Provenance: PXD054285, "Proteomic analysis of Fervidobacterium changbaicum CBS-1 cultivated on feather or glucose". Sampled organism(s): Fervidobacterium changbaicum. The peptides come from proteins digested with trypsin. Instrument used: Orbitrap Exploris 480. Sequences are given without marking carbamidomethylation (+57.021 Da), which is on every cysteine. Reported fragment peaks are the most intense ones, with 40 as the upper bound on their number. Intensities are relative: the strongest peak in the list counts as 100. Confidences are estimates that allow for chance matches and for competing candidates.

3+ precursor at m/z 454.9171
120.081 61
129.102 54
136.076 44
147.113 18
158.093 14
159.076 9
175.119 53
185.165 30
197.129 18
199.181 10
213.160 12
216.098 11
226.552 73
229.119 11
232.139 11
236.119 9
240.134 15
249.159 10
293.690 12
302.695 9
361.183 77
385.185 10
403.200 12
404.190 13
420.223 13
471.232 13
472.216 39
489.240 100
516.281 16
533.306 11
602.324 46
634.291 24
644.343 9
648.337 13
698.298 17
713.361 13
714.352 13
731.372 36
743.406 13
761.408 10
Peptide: QKYIVEIQGER
P(correct): 99%
Other contenders: n/a
Molecular formula: C60H99N17O19
Calculated monoisotopic mass: 1361.7303 Da
Share of listed intensity explained: 66%
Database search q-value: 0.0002
Precursor neutral mass: 1361.729 Da
Marked peaks:
175.119: y1 +R
361.183: y3 +GE
489.240: y4 +Q
602.324: y5 +I
731.372: y6 +E
420.223: b3 +QKY
533.306: b4 +I
761.408: b6 +VE
158.093: y1-17
471.232: y4-18
472.216: y4-17
236.119: y4-18(2+)
713.361: y6-18
240.134: b2-17
120.081: b2-18(2+)
403.200: b3-17
516.281: b4-17
743.406: b6-18
185.165: internal-IV-28
213.160: internal-IV
229.119: internal-VE
136.076: immonium Y